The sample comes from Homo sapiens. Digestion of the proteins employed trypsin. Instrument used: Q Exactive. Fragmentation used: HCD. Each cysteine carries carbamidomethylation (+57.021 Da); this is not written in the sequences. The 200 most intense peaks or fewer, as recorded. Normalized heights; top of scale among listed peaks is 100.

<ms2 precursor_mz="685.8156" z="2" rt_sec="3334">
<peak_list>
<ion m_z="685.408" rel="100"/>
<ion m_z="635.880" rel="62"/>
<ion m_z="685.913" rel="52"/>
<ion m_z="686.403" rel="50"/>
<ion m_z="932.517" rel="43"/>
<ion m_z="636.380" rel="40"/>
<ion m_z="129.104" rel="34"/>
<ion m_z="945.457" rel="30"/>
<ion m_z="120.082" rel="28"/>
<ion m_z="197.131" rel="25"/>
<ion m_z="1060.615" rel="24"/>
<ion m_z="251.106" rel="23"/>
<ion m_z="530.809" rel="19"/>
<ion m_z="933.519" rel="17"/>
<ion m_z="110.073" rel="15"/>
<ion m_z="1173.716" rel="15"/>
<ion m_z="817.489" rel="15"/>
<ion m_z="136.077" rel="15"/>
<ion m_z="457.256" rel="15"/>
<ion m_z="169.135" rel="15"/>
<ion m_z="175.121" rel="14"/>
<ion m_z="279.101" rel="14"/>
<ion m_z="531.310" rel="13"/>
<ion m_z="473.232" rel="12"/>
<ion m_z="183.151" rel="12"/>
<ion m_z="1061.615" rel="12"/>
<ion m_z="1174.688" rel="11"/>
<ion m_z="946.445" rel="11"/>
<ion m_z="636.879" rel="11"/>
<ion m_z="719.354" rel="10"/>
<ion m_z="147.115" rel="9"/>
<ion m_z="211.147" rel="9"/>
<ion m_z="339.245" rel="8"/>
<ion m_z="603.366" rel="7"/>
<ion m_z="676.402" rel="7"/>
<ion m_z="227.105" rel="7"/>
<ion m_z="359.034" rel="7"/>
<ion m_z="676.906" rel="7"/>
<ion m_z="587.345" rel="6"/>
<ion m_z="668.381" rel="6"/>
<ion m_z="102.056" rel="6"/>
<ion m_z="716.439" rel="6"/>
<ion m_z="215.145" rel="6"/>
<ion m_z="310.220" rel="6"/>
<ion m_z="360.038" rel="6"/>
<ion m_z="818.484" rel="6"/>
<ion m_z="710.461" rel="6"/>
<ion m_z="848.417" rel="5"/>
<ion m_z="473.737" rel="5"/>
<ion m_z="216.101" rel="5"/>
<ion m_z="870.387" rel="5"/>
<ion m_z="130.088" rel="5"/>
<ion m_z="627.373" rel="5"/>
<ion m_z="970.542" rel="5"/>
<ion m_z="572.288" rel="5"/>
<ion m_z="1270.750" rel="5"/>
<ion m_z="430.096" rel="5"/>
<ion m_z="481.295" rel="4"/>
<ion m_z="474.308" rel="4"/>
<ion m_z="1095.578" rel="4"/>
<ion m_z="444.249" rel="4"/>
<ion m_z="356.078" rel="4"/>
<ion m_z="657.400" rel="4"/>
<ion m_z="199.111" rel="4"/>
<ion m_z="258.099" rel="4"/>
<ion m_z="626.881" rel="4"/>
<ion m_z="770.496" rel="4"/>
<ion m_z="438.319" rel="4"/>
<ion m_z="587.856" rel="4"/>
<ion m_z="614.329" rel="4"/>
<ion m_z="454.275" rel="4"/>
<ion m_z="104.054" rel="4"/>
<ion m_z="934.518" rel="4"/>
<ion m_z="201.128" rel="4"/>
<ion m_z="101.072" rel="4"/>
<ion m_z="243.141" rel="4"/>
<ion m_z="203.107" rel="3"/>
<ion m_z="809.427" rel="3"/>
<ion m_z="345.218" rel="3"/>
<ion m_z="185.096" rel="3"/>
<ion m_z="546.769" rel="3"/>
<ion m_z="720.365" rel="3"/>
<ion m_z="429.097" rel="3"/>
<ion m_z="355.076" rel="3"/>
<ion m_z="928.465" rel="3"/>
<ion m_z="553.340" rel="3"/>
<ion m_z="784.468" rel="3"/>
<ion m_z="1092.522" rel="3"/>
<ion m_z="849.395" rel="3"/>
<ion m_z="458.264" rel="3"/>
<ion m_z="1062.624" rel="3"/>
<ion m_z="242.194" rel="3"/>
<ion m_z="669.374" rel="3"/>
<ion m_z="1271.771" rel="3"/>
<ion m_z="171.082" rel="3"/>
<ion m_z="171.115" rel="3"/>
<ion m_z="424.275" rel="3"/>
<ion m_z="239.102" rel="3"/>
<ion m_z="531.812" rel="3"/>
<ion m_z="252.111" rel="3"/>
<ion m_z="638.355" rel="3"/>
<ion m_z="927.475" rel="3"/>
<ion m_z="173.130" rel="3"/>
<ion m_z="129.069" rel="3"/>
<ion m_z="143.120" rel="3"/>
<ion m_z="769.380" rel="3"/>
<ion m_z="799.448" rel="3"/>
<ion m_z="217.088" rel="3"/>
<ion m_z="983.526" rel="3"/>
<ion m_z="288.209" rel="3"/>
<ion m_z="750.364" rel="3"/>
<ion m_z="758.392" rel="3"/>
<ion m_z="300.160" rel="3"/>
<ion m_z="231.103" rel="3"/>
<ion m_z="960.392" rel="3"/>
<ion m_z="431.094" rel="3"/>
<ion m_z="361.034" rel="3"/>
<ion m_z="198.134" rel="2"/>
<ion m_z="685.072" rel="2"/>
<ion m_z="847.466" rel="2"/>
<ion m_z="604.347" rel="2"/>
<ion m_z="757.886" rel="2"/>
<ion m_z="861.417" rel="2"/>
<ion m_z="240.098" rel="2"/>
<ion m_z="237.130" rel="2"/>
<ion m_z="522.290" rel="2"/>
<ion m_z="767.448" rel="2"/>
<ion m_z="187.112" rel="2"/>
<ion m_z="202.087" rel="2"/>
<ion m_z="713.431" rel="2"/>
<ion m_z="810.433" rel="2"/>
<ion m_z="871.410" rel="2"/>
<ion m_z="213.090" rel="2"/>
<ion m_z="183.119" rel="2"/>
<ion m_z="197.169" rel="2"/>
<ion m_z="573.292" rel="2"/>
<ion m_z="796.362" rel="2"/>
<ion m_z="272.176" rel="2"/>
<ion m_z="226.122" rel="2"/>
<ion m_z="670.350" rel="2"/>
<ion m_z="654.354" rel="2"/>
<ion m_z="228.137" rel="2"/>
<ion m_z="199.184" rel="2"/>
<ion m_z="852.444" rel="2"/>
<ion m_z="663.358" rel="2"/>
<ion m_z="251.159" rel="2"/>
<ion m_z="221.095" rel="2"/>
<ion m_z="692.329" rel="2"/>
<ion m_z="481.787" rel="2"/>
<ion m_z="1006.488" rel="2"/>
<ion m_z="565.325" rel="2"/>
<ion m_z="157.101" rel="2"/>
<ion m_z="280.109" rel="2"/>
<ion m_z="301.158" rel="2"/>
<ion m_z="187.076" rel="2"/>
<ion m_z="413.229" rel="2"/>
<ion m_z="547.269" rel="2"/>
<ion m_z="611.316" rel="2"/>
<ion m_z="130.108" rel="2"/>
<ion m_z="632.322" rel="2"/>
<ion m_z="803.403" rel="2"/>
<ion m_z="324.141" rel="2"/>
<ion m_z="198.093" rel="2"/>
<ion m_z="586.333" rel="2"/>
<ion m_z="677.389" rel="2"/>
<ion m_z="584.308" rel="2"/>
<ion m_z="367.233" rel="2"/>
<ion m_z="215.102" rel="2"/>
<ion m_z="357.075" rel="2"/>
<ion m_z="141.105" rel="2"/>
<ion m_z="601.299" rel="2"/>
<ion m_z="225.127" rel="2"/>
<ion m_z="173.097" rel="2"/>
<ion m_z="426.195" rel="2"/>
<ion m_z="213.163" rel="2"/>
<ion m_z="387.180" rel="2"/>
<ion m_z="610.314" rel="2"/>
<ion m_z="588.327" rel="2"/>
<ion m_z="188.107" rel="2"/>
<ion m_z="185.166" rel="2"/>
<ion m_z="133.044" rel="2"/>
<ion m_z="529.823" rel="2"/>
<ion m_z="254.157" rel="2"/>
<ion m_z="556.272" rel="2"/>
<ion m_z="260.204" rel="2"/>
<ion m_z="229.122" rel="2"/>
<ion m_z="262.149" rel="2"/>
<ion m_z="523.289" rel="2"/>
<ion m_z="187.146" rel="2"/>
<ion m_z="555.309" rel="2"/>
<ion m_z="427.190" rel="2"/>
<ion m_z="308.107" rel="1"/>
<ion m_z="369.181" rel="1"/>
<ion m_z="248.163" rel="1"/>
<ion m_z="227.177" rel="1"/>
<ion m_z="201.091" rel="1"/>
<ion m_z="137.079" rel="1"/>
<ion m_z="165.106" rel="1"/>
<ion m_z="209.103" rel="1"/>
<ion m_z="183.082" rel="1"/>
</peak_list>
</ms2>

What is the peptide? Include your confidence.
{"DYFPEFDGPQR": "99%"}

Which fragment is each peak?
101.07 immonium Q
102.06 immonium E
120.08 immonium F
136.08 immonium Y
137.08 immonium Y isotope
175.12 y1
251.11 a2
252.11 a2 isotope
279.10 b2
457.26 y4
458.26 y4 isotope
473.23 y8++
473.74 y8++ isotope
546.77 y9++
547.27 y9++ isotope
572.29 y5
573.29 y5 isotope
719.35 y6
945.46 y8
1092.52 y9

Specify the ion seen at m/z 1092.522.
m/z 1092.522 is identified as y9, representing the last 9 residues (FPEFDGPQR), charge 1+.

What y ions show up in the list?
y1, y4, y5, y6, y8 and y9.